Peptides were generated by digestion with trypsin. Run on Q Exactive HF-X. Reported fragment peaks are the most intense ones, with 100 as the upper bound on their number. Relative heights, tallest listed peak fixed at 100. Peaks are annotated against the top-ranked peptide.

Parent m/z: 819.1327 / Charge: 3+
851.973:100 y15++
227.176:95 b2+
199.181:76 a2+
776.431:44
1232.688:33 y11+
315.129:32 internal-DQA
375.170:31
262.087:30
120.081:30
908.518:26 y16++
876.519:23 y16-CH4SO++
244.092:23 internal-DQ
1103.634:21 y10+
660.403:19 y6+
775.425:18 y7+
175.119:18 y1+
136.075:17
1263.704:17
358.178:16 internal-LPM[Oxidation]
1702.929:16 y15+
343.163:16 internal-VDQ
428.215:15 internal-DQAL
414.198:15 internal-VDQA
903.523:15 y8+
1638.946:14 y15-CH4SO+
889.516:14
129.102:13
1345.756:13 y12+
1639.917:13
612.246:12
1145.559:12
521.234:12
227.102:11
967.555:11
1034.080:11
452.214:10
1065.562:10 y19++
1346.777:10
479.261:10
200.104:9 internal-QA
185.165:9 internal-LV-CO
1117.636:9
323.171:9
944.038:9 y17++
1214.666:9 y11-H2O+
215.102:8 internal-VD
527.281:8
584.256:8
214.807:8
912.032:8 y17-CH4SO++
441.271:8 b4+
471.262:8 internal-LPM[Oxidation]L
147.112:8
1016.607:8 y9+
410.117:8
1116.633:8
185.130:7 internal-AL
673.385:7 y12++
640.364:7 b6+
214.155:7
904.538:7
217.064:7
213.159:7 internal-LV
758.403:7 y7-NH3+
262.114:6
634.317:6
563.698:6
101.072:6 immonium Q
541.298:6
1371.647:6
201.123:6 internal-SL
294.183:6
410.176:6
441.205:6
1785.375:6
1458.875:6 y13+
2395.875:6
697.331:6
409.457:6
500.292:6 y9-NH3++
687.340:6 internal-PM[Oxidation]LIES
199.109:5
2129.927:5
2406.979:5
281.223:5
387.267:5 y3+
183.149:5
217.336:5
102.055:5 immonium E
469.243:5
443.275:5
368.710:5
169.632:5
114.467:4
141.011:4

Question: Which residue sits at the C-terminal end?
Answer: R (arginine).

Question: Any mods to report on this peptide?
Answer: Yep: oxidation on M9.

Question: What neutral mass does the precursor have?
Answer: The neutral mass is 2454.376 Da, from (m/z − 1.00728) × 3.

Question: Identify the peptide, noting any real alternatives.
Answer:
1. LLVDQALPM[Oxidation]LIESLKDSSVIVR	almost certain

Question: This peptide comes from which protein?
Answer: Importin N-terminal domain-containing protein (DPMN_172139, A0A9D4IFS8, Dreissena polymorpha), residues 404 to 425.

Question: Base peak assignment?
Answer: The peak at m/z 851.973 is assigned to y15++, which represents the last 15 residues (PMLIESLKDSSVIVR), charge 2+.

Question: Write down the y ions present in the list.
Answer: y1, y3, y6, y7, y8, y9, y10, y11, y12, y13, y15, y16, y17 and y19.